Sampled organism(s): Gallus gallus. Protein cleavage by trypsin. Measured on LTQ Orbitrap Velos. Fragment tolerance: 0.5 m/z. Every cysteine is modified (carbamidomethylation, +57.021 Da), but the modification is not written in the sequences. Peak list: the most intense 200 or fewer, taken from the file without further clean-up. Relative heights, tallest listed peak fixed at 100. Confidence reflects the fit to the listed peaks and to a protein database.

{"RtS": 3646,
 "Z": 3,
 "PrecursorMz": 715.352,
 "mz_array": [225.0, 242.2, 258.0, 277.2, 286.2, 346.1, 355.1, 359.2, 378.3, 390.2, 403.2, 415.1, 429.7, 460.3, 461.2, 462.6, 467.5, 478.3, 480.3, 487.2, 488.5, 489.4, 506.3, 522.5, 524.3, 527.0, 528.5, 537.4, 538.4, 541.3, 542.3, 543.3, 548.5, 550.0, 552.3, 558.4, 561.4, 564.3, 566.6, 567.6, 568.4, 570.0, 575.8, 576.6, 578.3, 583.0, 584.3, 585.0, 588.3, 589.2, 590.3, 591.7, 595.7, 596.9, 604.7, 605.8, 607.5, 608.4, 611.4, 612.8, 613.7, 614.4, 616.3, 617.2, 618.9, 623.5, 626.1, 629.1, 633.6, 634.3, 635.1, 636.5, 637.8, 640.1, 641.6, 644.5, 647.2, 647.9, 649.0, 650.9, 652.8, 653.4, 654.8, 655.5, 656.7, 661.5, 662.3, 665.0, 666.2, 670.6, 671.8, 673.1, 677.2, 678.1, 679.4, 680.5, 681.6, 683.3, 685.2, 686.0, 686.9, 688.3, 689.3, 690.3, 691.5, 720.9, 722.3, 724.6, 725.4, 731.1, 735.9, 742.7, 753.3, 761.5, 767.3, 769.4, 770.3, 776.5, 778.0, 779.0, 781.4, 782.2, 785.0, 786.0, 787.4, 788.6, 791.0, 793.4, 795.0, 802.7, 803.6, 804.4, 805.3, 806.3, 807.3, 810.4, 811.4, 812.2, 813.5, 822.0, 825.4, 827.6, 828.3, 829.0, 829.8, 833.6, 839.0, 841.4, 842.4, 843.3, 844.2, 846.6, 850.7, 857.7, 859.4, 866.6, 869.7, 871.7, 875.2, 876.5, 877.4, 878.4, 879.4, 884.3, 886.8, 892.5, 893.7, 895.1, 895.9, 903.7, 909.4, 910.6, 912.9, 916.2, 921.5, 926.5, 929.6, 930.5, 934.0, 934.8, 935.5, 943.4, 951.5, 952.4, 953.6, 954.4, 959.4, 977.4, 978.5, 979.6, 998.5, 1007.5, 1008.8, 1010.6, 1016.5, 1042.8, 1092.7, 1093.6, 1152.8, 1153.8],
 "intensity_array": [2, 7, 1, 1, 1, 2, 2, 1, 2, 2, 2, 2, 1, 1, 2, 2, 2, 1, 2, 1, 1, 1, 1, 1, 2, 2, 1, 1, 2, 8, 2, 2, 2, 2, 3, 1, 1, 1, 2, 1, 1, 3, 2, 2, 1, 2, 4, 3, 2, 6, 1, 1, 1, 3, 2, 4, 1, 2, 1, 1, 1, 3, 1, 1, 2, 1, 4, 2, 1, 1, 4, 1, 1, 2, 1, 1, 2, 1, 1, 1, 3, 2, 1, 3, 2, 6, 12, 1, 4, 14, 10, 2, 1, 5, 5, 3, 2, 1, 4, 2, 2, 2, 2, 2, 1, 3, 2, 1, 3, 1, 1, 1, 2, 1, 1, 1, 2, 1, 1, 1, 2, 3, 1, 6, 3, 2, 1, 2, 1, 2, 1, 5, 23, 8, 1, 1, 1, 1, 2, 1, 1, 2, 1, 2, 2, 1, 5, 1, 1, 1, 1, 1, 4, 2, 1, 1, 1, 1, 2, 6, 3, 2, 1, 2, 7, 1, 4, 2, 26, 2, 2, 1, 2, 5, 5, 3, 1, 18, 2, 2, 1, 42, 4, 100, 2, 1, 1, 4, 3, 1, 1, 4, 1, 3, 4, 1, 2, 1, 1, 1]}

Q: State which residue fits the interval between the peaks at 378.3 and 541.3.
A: The residue matching the gap of 163.0 is tyrosine (Y), residue mass 163.1.

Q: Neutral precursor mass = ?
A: 2143.034 Da [(m/z − 1.00728) × 3].

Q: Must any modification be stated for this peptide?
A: Modifications to report: none.

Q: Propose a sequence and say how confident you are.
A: LQLNNLRAEDTATYYCAK (0.99)

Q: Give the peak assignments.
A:
y3	378.3
y4	541.3
y6	805.3
y7	876.5
y8	977.4
y13^2+	781.4
y15^2+	895.9
y16^2+	952.4
b2	242.2
b12^2+	670.6
b12-NH3^2+	662.3
y16-H2O^2+ or y16-NH3^2+	943.4
y4 isotope	542.3
y6 isotope	806.3
y7 isotope	877.4
y8 isotope	978.5

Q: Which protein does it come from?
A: Ig-like domain-containing protein (A0A8V0XL67), residues 147 to 164; it is shared, with other genes numbering 3.

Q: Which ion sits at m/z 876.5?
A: The m/z 876.5 peak is y7, meaning the last 7 residues (ATYYCAK), charge 1+.

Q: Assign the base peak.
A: m/z 952.4 is y16^2+: the last 16 residues (LNNLRAEDTATYYCAK), charge 2+.

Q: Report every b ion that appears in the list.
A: b2 and b12.